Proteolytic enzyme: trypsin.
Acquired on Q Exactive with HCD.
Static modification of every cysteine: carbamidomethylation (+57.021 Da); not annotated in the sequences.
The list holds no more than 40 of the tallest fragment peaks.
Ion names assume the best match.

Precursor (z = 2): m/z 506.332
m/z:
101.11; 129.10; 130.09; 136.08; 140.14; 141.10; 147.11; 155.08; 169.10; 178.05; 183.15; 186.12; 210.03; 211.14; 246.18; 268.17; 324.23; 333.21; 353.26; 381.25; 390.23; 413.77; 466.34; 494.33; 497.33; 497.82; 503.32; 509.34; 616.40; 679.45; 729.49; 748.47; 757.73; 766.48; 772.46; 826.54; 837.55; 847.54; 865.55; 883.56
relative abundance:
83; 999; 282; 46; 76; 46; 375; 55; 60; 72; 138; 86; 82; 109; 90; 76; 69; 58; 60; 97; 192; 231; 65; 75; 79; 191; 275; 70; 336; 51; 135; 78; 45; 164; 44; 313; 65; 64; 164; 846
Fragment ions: 101.11 a(1) | 129.10 y(1)-H2O | 130.09 y(1)-NH3 | 147.11 y(1) | 155.08 internal-GP | 169.10 b(2)-NH3 | 183.15 internal-PL-CO | 186.12 b(2) | 211.14 internal-PL | 246.18 y(2) | 268.17 internal-GPL | 324.23 internal-PLL | 333.21 y(3) | 381.25 internal-GPLL | 390.23 y(4) | 413.77 y(8) 2+ | 494.33 internal-PLLLG | 497.33 parent-H2O 2+ | 497.82 parent-NH3 2+ | 503.32 y(5) | 509.34 b(5) | 616.40 y(6) | 679.45 b(7) | 729.49 y(7) | 748.47 b(8)-H2O | 766.48 b(8) | 826.54 y(8) | 837.55 a(9) | 847.54 b(9)-H2O | 865.55 b(9) | 883.56 y(9)
ID: KGPLLLGSVK
Posterior probability: 99%
Modified residues: none
Formula: C47H86N12O12
Explained intensity: 92%
Bonds covered: 9 of 9
Precursor neutral mass: 1010.649 Da